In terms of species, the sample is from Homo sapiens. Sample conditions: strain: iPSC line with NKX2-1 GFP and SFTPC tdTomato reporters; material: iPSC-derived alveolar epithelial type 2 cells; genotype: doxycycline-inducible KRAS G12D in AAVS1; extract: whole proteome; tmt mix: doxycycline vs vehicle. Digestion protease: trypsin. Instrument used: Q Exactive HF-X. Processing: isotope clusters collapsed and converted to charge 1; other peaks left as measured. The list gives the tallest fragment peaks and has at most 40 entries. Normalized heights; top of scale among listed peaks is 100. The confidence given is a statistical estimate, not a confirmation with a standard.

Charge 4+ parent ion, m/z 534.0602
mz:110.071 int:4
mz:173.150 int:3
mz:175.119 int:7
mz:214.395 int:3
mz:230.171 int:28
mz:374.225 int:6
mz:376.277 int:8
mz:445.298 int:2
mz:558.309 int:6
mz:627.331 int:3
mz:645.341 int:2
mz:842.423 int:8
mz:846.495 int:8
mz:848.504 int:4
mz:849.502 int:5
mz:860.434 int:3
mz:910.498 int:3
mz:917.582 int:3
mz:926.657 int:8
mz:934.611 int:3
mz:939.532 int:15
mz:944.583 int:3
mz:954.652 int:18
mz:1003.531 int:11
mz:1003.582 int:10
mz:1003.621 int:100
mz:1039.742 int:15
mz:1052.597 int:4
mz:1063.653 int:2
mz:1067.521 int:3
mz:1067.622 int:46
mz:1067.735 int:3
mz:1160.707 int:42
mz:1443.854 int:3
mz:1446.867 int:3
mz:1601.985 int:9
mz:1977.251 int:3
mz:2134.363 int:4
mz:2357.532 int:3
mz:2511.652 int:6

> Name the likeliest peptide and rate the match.
(+229.16)-GSPSSQSIPEK(+229.16)NSK(+229.16), very high

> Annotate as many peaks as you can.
{"230.171": "tag ion", "374.225": "b2", "376.277": "y1", "445.298": "y2-H2O", "558.309": "b4", "627.331": "b5-H2O", "645.341": "b5", "842.423": "b7-H2O", "860.434": "b7", "917.582": "y4-NH3", "934.611": "y4", "1063.653": "y5", "1160.707": "y6"}

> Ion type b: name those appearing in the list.
b2, b4, b5 and b7.

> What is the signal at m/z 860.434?
m/z 860.434 represents b7, namely the first 7 residues (GSPSSQS), charge 1+.